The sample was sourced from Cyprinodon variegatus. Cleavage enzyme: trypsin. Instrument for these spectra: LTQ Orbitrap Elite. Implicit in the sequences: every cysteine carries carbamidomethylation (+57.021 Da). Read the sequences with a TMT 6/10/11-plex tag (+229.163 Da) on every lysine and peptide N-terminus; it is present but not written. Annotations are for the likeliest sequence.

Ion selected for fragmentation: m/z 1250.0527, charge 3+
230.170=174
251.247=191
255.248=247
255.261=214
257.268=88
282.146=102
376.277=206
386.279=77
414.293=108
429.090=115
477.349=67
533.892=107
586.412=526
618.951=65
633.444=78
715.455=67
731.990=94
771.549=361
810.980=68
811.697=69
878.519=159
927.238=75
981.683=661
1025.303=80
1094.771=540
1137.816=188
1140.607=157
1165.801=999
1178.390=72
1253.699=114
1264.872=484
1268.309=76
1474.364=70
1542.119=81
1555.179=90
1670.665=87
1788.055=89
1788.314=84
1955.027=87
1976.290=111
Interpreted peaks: 376.277 [y(1) +K], 586.412 [y(3) +PL], 715.455 [y(4) +E], 878.519 [y(5) +Y], 1140.607 [y(7) +FD], 1253.699 [y(8) +I], 414.293 [b(2) +AL], 771.549 [b(3) +K], 386.279 [b(3)(2+)], 981.683 [b(5) +PL], 1094.771 [b(6) +I], 1165.801 [b(7) +A], 1264.872 [b(8) +V], 731.990 [b(10)(2+) +PT], 1137.816 [a(7)], 230.170 [tag ion]
Proposed sequence: ALKPLIAVPTTAGTGSETTGVAIFDYEPLK
Reliability: 0.90
Modified residues: only the fixed ones
Mass error: +1.2 ppm
Intensity explained: 67%
Backbone bonds with an ion: 13 of 29
From protein: Hydroxyacid-oxoacid transhydrogenase, mitochondrial (A0A3Q2EES6)
Residues: 129-158
Species: Cyprinodon variegatus
Neutral mass: 3747.136 Da